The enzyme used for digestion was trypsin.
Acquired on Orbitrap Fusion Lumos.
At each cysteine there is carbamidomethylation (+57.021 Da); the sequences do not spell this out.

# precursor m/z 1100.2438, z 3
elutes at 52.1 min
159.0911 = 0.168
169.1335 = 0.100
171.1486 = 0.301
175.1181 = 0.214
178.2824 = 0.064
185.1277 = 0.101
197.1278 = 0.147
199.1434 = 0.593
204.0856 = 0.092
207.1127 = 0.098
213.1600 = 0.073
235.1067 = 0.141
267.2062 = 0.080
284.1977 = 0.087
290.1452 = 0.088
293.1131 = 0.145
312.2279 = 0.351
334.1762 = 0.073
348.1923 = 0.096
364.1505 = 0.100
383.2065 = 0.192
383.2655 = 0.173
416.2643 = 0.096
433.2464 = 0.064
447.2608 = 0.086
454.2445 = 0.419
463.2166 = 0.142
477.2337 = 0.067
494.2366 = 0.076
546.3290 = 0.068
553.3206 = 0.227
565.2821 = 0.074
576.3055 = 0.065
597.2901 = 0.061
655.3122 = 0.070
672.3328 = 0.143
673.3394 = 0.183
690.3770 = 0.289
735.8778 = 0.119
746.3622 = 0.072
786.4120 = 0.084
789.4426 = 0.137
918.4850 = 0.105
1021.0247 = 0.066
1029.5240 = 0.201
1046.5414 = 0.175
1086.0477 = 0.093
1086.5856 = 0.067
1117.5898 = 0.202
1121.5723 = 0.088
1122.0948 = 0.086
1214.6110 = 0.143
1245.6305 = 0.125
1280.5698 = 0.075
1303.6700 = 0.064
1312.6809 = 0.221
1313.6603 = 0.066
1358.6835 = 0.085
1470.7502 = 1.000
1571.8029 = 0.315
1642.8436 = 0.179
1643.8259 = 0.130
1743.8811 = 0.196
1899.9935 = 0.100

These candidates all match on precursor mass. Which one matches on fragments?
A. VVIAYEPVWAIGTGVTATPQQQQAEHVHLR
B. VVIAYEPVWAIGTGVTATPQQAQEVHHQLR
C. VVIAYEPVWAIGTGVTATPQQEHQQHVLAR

Answer: B

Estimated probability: 90%
Peaks accounted for: 159.0911 imm W | 169.1335 int PV-CO | 171.1486 a2 | 175.1181 y1 | 185.1277 int IA | 197.1278 int PV | 199.1434 b2 | 207.1127 int AY-CO | 213.1600 int VI | 235.1067 int AY | 284.1977 int VIA | 293.1131 int YE | 312.2279 b3 | 348.1923 int IAY | 364.1505 int AYE | 383.2065 int PVW | 383.2655 b4 | 416.2643 y3 | 447.2608 int VIAY | 454.2445 int PVWA | 477.2337 int IAYE | 494.2366 int QEVH | 546.3290 b5 | 553.3206 y4 | 673.3394 y5-NH3 | 690.3770 y5 | 735.8778 y12^2 | 786.4120 y13^2 | 789.4426 y6 | 918.4850 y7 | 1021.0247 y19-NH3^2 | 1029.5240 y19^2 | 1046.5414 y8 | 1086.0477 y20^2 | 1117.5898 y9 | 1121.5723 y21^2 | 1214.6110 y22^2 | 1245.6305 y10 | 1303.6700 y24-H2O^2 | 1312.6809 y24^2 | 1470.7502 y12 | 1571.8029 y13 | 1642.8436 y14 | 1743.8811 y15 | 1899.9935 y17